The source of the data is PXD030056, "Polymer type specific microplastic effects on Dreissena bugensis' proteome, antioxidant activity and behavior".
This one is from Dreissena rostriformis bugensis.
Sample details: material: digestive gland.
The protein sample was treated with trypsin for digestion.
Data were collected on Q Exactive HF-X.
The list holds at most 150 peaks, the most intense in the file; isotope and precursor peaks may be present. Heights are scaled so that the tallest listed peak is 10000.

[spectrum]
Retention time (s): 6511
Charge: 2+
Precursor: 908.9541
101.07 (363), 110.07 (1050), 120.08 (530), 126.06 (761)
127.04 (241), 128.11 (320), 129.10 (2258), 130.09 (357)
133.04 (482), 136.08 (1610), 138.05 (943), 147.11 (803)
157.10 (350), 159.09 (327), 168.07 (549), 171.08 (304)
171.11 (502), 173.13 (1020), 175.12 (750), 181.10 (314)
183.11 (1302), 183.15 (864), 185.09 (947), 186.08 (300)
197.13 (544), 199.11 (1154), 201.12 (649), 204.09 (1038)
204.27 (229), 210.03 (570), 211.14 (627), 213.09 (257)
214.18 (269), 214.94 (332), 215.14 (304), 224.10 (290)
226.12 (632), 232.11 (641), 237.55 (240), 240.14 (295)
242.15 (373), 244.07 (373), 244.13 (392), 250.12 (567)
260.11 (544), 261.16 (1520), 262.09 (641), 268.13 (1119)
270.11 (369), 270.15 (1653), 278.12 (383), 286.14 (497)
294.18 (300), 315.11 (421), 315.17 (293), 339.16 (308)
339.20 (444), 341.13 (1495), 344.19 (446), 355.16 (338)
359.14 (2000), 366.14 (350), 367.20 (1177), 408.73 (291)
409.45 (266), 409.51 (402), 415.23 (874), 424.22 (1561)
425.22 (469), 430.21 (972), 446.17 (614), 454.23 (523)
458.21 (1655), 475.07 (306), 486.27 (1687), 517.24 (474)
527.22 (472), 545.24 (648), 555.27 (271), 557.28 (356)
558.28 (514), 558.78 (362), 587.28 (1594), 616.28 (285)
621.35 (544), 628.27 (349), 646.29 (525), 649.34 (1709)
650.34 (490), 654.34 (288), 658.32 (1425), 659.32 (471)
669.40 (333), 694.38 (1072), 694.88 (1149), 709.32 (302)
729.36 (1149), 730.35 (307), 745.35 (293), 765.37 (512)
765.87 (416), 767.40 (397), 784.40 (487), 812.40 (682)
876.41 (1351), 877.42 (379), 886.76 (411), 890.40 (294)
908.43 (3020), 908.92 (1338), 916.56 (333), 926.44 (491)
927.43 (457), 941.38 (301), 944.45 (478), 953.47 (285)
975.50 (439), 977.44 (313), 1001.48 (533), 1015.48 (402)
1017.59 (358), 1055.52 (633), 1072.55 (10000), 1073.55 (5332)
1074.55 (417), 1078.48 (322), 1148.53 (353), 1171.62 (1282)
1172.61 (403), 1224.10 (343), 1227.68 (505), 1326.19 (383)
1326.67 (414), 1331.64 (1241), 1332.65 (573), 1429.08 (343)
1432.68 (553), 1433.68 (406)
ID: VTSPTC[Carbamidomethyl]VPVFAAYYNK
Reliability: almost certain, 99%
Formula: C84H125N19O24S | Monoisotopic mass: 1815.8866 Da | Precursor mass error: +3.9 ppm | Bonds covered: 14 of 15 | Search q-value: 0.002 | Precursor neutral mass: 1815.894 Da
Assignments: y(1) 147.11; y(2) 261.16; y(3) 424.22; y(4) 587.28; y(5) 658.32; y(6) 729.36; y(7) 876.41; y(8) 975.50; y(9) 1072.55; y(10) 1171.62; y(11) 1331.64; y(12) 1432.68; y(13) 2+ 765.37; b(2) 201.12; b(6) 646.29; b(7) 745.35; y(1)-H2O 129.10; y(1)-NH3 130.09; y(2)-NH3 244.13; y(9)-NH3 1055.52; b(2)-H2O 183.11; b(3)-H2O 270.15; b(4)-H2O 367.20; b(6)-H2O 628.27; a(2) 173.13; internal SP-CO 157.10; internal PT-CO 171.11; internal PT-H2O 181.10; internal SP 185.09; internal VP 197.13; internal PT 199.11; internal C[Carbamidomethyl]V-CO 232.11; internal TC[Carbamidomethyl]-H2O 244.07; internal YN-CO 250.12; internal C[Carbamidomethyl]V 260.11; internal TC[Carbamidomethyl] 262.09; internal TSP-H2O 268.13; internal YN 278.12; internal TSP 286.14; internal PTC[Carbamidomethyl]-H2O 341.13; internal PVF 344.19; internal PTC[Carbamidomethyl] 359.14; internal PVFA 415.23; internal SPTC[Carbamidomethyl] 446.17; internal PTC[Carbamidomethyl]V 458.21; internal PVFAA 486.27; internal PVFAAY 649.34; Imm-F 120.08; Imm-C(cam) 133.04; Imm-Y 136.08; y(3) 13C 425.22; internal PVFAAY 13C 650.34; y(13) 2+ 13C 765.87; y(7) 13C 877.42; y(9) 13C 1073.55; y(9) 13C2 1074.55; y(10) 13C 1172.61; y(11) 13C 1332.65; y(12) 13C 1433.68